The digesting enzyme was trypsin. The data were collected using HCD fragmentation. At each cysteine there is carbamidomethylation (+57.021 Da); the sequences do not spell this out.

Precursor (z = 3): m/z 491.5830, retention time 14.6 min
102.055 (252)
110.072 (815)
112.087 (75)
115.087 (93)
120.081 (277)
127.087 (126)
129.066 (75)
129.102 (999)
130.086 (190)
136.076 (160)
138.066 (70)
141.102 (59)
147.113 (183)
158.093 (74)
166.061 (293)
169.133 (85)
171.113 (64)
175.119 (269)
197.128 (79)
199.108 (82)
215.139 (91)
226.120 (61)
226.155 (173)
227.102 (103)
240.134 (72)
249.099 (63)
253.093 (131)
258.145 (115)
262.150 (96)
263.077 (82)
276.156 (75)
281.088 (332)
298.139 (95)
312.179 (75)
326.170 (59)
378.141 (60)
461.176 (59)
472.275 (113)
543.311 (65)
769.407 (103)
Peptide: [+27.9949]-HDPTPKPEAPVEK (confidence 0.85)
PTMs: formylation on the N-terminus
Precursor mass error: -2.4 ppm
Explained intensity: 74%
Cleavages seen: 8 of 12
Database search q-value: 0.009
Explained peaks: 102.06 (immonium E), 110.07 (immonium H), 129.10 (y_1-H2O), 130.09 (y_1-NH3), 138.07 (a_1), 147.11 (y_1), 166.06 (b_1), 169.13 (int. PV-CO), 171.11 (int. PT-CO), 197.13 (int. PV), 199.11 (int. PT), 226.16 (int. PK), 227.10 (int. PE), 253.09 (a_2), 258.15 (y_2-H2O), 263.08 (b_2-H2O), 276.16 (y_2), 281.09 (b_2), 298.14 (int. PEA), 326.17 (int. PVE), 378.14 (b_3), 461.18 (b_4-H2O), 472.28 (y_4), 543.31 (y_5), 769.41 (y_7)